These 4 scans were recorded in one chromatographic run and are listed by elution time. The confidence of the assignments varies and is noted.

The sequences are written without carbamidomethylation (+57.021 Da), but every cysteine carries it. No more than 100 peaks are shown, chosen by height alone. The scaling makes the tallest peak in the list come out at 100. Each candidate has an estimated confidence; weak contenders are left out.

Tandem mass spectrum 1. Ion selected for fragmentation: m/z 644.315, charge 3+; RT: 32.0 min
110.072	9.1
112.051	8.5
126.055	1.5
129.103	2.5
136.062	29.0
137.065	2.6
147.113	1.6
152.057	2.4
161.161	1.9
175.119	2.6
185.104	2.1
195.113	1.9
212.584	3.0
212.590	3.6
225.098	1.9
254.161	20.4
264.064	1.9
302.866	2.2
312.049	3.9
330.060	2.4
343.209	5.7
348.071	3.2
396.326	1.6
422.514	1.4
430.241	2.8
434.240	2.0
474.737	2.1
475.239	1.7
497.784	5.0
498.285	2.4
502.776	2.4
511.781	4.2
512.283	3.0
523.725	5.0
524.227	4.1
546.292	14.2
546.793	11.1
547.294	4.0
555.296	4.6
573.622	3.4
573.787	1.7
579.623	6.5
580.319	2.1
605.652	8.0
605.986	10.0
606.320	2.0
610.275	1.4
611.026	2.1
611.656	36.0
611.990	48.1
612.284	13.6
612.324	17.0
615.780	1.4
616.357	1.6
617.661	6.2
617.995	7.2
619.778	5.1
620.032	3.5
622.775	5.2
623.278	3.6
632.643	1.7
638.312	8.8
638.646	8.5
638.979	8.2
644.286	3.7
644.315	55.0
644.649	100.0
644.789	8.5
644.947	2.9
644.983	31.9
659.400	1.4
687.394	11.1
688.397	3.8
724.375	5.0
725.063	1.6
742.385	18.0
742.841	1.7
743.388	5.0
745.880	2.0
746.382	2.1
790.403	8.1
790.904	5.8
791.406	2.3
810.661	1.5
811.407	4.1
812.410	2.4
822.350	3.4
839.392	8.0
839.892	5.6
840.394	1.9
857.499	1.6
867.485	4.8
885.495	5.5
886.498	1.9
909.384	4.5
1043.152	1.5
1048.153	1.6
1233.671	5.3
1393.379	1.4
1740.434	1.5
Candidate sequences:
- PRPPPAAPTHS[Phospho]PSQSPAR (prob. 98%)
Protein's organism: Homo sapiens
Assigned peaks: parent 3+ M+1 = 644.65, parent 3+ = 644.32, parent-H3PO4 3+ M+1 = 611.99, parent-H3PO4 3+ = 611.66, parent 3+ M+2 = 644.98, b2 = 254.16, y7 = 742.39, parent-H3PO4 3+ M+2 = 612.32, b11-H3PO4 2+ = 546.29, b7 = 687.39, b11-H3PO4 2+ M+1 = 546.79, imm(H) = 110.07, parent-H2O 3+ = 638.31, parent-H2O 3+ M+1 = 638.65, parent-H2O 3+ M+2 = 638.98, y16-H3PO4 2+ = 790.40, y16 2+ = 839.39, y16-H3PO4 2+ M+1 = 790.90, y3 = 343.21, y16 2+ M+1 = 839.89, b9 = 885.50, y11 2+ = 622.78, y9 2+ = 523.73, y7 M+1 = 743.39, y7-H2O = 724.38, b9-H2O = 867.49, y8 = 909.38, b10 2+ = 511.78, y9 2+ M+1 = 524.23, y8-H3PO4 = 811.41, b11-H3PO4 2+ M+2 = 547.29, b7 M+1 = 688.40, y11 2+ M+1 = 623.28, b10 2+ M+1 = 512.28, y4 = 430.24, y1 = 175.12, y8-H3PO4 M+1 = 812.41, b10-H2O 2+ = 502.78, y16-H3PO4 2+ M+2 = 791.41, y9-H3PO4 2+ = 474.74, b15-H3PO4 2+ M+1 = 746.38, internal PPPAA = 434.24, b15-H3PO4 2+ = 745.88, b9 M+1 = 886.50, y16 2+ M+2 = 840.39, internal PP = 195.11, y9-H3PO4 2+ M+1 = 475.24, b14-NH3 2+ = 742.84, y11-H3PO4 2+ = 573.79, b6 = 616.36, a9 = 857.50, a7 = 659.40

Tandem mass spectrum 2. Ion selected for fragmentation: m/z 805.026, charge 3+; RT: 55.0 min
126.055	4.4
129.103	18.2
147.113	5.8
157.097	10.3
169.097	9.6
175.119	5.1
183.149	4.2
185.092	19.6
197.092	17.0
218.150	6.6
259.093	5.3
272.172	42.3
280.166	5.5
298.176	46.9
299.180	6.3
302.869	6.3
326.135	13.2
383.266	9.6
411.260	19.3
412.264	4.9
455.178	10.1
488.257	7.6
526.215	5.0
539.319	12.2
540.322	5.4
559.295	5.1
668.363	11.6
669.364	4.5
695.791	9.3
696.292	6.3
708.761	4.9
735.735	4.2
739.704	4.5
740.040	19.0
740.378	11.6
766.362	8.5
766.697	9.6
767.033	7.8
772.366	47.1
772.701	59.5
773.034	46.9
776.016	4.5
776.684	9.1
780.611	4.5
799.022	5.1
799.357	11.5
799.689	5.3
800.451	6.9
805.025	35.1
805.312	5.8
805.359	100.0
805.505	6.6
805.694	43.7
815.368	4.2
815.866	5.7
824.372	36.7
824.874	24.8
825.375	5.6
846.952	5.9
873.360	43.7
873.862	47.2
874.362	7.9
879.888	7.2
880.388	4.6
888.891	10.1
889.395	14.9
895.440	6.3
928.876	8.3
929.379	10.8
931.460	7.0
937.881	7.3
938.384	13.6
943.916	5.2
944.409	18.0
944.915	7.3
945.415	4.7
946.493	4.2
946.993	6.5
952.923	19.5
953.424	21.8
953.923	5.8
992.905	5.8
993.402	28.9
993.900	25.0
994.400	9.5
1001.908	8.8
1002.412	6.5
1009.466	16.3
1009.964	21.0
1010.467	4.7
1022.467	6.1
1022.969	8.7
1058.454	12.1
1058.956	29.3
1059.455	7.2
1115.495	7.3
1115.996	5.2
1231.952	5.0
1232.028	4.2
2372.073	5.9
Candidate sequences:
- SPIIQEPEEPSEHREESS[Phospho]PR (prob. 75%)
- SPIIQEPEEPS[Phospho]EHREESSPR (prob. 5%)
- SPIIQEPEEPSEHREES[Phospho]SPR (prob. 5%)
Localization is not certain.
Protein's organism: Homo sapiens
Assigned peaks under the best match: parent-H3PO4 3+ M+1 = 772.70, y14 2+ M+1 = 873.86, parent-H3PO4 3+ = 772.37, parent-H3PO4 3+ M+2 = 773.03, b3 = 298.18, y14 2+ = 873.36, y2 = 272.17, y14-H3PO4 2+ = 824.37, parent 3+ = 805.03, y17 2+ M+1 = 1058.96, y16-NH3 2+ = 993.40, y16-NH3 2+ M+1 = 993.90, y14-H3PO4 2+ M+1 = 824.87, y16-H3PO4 2+ M+1 = 953.42, y17-H3PO4 2+ M+1 = 1009.96, b2 = 185.09, y16-H3PO4 2+ = 952.92, b4 = 411.26, y17-H3PO4 2+ = 1009.47, y15-H3PO4 2+ M+1 = 889.40, y15 2+ M+1 = 938.38, b5 = 539.32, y17 2+ = 1058.45, b6 = 668.36, parent-NH3 3+ = 799.36, y15-H2O 2+ M+1 = 929.38, a2 = 157.10, y15-H3PO4 2+ = 888.89, a4 = 383.27, y16-NH3 2+ M+2 = 994.40, y11 2+ = 695.79, y16 2+ = 1001.91, b18-H3PO4 2+ M+1 = 1022.97, y15-H2O 2+ = 928.88, y14 2+ M+2 = 874.36, y15 2+ = 937.88, y17 2+ M+2 = 1059.46, y16 2+ M+1 = 1002.41, b3 M+1 = 299.18, y11 2+ M+1 = 696.29, b18-H3PO4 2+ = 1022.47, y16-H2O 2+ = 992.91, y16-H3PO4 2+ M+2 = 953.92, y14-H3PO4 2+ M+2 = 825.38, b3-H2O = 280.17, b5 M+1 = 540.32, parent-NH3 3+ M+1 = 799.69, internal EE = 259.09, y1 = 175.12, parent-H2O 3+ = 799.02, b4 M+1 = 412.26, y17-H3PO4 2+ M+2 = 1010.47, b6 M+1 = 669.36, y19 3+ = 776.02

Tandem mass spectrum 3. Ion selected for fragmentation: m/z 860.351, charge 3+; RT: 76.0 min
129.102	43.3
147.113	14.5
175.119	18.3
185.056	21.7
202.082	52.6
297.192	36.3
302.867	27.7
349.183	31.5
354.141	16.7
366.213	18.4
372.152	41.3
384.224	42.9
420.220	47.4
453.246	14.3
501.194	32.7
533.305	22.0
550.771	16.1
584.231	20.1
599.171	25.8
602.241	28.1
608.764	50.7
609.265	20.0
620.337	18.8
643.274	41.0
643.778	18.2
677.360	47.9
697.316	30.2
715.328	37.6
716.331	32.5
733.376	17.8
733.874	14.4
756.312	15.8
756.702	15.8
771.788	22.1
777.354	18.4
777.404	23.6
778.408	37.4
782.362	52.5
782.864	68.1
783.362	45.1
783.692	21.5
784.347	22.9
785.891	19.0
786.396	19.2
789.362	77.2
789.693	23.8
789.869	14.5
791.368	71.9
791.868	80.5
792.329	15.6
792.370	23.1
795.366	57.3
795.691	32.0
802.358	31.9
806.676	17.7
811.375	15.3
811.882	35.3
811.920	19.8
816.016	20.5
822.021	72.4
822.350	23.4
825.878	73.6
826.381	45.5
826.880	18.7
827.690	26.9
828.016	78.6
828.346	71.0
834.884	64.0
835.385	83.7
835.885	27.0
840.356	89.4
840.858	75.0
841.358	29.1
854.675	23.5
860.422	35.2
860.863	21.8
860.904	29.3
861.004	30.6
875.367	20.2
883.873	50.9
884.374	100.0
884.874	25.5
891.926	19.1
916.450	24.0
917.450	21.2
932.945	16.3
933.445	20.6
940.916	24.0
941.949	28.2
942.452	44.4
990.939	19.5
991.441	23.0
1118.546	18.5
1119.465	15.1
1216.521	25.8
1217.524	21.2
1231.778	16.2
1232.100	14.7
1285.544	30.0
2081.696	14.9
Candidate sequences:
- SNS[Phospho]TETLSPAKS[Phospho]PSSS[Phospho]TGSIASSR (prob. 85%)
- SNST[Phospho]ETLSPAKS[Phospho]PSSS[Phospho]TGSIASSR (prob. 10%)
Localization is not certain.
Protein's organism: Homo sapiens
Assigned peaks under the best match: y17 2+ M+1 = 884.37, y16 2+ = 840.36, y17-H3PO4 2+ M+1 = 835.39, y16-H3PO4 2+ M+1 = 791.87, y16 2+ M+1 = 840.86, y16-H3PO4 2+ = 791.37, y17-H3PO4 2+ = 834.88, b2 = 202.08, y17 2+ = 883.87, y12 2+ = 608.76, y7 = 677.36, y4 = 420.22, y19-H3PO4 2+ M+1 = 942.45, internal SPAK = 384.22, b4-H3PO4 = 372.15, y13-H3PO4 2+ = 643.27, b7-H3PO4 = 715.33, y8 = 778.41, internal PAK = 297.19, b5-H3PO4 = 501.19, b7-H3PO4 M+1 = 716.33, b8-H3PO4 = 802.36, y3 = 349.18, y13-H3PO4 = 1285.54, y16 2+ M+2 = 841.36, y19-H3PO4 2+ = 941.95, b6-H3PO4 = 602.24, y17-H3PO4 2+ M+2 = 835.89, parent-H3PO4 3+ = 827.69, y12 = 1216.52, b5 = 599.17, y17 2+ M+2 = 884.87, parent-NH3 3+ = 854.68, y16-H3PO4 2+ M+2 = 792.37, y19 2+ M+1 = 991.44, y5 = 533.31, b2-NH3 = 185.06, y12 M+1 = 1217.52, y17-NH3 2+ = 875.37, y12 2+ M+1 = 609.27, y19 2+ = 990.94, y6 = 620.34, y12-H3PO4 = 1118.55, y1 = 175.12, y13-H3PO4 2+ M+1 = 643.78, y14 2+ = 756.31, y11 = 1119.47

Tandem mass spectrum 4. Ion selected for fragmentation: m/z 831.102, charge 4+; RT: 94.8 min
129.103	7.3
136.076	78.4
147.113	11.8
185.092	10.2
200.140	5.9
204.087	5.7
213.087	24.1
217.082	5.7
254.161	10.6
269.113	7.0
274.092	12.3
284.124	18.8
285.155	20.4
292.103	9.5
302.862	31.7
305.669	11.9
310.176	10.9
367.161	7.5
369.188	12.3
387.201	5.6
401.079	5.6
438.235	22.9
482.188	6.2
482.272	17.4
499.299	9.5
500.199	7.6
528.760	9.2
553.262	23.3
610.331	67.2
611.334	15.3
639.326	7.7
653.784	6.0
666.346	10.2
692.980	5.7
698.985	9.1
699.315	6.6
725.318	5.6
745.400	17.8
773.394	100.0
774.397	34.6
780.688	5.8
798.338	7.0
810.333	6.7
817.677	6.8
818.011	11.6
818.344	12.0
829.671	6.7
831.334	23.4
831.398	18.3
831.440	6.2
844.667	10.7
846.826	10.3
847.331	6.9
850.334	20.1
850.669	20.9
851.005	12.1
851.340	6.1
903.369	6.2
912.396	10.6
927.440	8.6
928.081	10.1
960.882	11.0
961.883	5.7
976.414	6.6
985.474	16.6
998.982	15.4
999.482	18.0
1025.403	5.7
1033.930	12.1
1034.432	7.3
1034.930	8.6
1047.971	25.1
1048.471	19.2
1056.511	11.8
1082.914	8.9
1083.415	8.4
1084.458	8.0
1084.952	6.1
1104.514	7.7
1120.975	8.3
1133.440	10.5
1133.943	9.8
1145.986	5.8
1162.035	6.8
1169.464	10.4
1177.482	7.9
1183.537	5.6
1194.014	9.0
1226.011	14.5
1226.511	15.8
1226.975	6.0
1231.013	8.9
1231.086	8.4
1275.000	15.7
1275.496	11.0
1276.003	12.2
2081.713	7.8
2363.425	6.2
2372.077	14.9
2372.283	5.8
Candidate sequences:
- RPDIQYPDATDEDIT[Phospho]SHM[Oxidation]ESEELN[Deamidated]GAYK (prob. 90%)
Protein's organism: Homo sapiens
Assigned peaks: b6 = 773.39, imm(Y) = 136.08, b5 = 610.33, b6 M+1 = 774.40, internal PD = 213.09, y5 = 553.26, y4 = 438.24, y22 3+ M+1 = 850.67, y22 3+ = 850.33, internal PDA = 284.12, a6 = 745.40, b4 = 482.27, b8 = 985.47, y22-H3PO4 2+ M+1 = 1226.51, y22 2+ = 1275.00, b5 M+1 = 611.33, y22-H3PO4 2+ = 1226.01, b3 = 369.19, y22 2+ M+2 = 1276.00, y18-H3PO4 2+ = 1033.93, y22 3+ M+2 = 851.01, b5 2+ = 305.67, b9 = 1056.51, y1 = 147.11, y22 2+ M+1 = 1275.50, y16 2+ = 960.88, y2 = 310.18, b2 = 254.16, y19 2+ = 1133.44, y14 2+ = 846.83, internal PD-CO = 185.09, y6 = 666.35, y19 2+ M+1 = 1133.94, b9 2+ = 528.76, y18 2+ = 1082.91, y18-H3PO4 2+ M+2 = 1034.93, y18 2+ M+1 = 1083.42, y19-H3PO4 2+ = 1084.46, y21-H3PO4 2+ = 1177.48, internal PDATD = 500.20, y1-H2O = 129.10, y18-H3PO4 2+ M+1 = 1034.43, y14 2+ M+1 = 847.33, y17-H3PO4 2+ = 976.41, y15 2+ = 903.37, y19-H3PO4 2+ M+1 = 1084.95, y22 3+ M+3 = 851.34, internal TD = 217.08, y17 2+ = 1025.40, b6 2+ = 387.20

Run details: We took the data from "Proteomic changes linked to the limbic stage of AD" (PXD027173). The sample is from Homo sapiens. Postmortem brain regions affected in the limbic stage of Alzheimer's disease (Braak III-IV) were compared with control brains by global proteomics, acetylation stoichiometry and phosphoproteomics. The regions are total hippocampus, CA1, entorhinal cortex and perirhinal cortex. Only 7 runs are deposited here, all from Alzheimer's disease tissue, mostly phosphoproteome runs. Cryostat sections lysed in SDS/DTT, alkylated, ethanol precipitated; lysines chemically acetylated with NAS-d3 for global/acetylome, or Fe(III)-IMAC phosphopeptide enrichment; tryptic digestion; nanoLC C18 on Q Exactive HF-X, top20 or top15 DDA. The sample: material: brain tissue, entorhinal cortex; clinical group: Alzheimer's disease (Braak stage III-IV); extract: Fe(III)-IMAC phosphopeptide enrichment. The digestion used trypsin. Method used for fragmentation: HCD.